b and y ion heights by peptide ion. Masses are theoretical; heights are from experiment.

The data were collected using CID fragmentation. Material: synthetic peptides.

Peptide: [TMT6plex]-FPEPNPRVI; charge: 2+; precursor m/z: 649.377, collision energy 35
{231.170, 2} y2
{348.214, 2} y6²⁺
{377.239, 46} b1
{474.291, 1} b2
{484.324, 10} y4
{534.295, 46} b7²⁺
{583.830, 16} b8²⁺
{603.334, 71} b3
{695.420, 87} y6
{814.430, 25} b5
{824.462, 2} y7
{921.515, 100} y8

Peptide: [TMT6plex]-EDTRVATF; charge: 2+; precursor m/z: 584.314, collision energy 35
{166.086, 2} y1
{267.134, 23} y2
{338.171, 4} y3
{359.213, 8} b1
{366.198, 21} b4²⁺
{415.732, 28} b5²⁺
{437.239, 19} y4
{451.251, 68} b6²⁺
{474.240, 98} b2
{501.775, 99} b7²⁺
{575.287, 72} b3
{593.341, 1} y5
{694.388, 100} y6
{731.389, 6} b4
{809.415, 3} y7
{830.457, 16} b5
{901.494, 37} b6
{1002.542, 6} b7

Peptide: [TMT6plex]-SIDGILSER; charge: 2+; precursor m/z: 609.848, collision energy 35
{175.119, 5} y1
{304.162, 2} y2
{317.202, 7} b1
{391.194, 2} y3
{430.286, 6} b2
{451.751, 1} y8²⁺
{504.278, 4} y4
{545.313, 94} b3
{602.335, 12} b4
{617.362, 3} y5
{674.383, 100} y6
{715.419, 22} b5
{789.410, 8} y7
{828.503, 23} b6
{902.494, 8} y8
{915.535, 8} b7
{1044.578, 21} b8

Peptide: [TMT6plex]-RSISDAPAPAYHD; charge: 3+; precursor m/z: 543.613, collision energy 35
{253.106, 3} y4²⁺
{271.104, 10} y2
{301.632, 2} y5²⁺
{385.677, 3} y7²⁺
{386.271, 2} b1
{394.727, 41} b5²⁺
{430.245, 7} b6²⁺
{434.167, 5} y3
{478.772, 3} b7²⁺
{505.204, 17} y4
{514.290, 20} b8²⁺
{522.225, 4} y10²⁺
{562.817, 5} b9²⁺
{598.335, 57} b10²⁺
{602.257, 8} y5
{673.419, 2} b4
{679.867, 100} b11²⁺
{770.347, 4} y7
{788.446, 5} b5
{841.384, 10} y8
{859.484, 2} b6
{1027.573, 2} b8
{1195.663, 1} b10

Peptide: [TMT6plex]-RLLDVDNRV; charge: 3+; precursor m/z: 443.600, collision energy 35
{306.723, 1} b3²⁺
{359.180, 1} y6²⁺
{364.237, 42} b4²⁺
{386.271, 2} b1
{388.230, 47} y3
{413.771, 4} b5²⁺
{471.285, 100} b6²⁺
{472.264, 55} y8²⁺
{503.257, 6} y4
{528.306, 3} b7²⁺
{602.326, 18} y5
{717.353, 2} y6

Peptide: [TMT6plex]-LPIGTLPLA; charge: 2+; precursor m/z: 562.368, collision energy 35
{203.139, 1} y2
{300.192, 63} y3
{343.254, 3} b1
{413.276, 12} y4
{440.307, 2} b2
{571.345, 1} y6
{711.460, 9} b5
{781.482, 3} y8
{824.544, 100} b6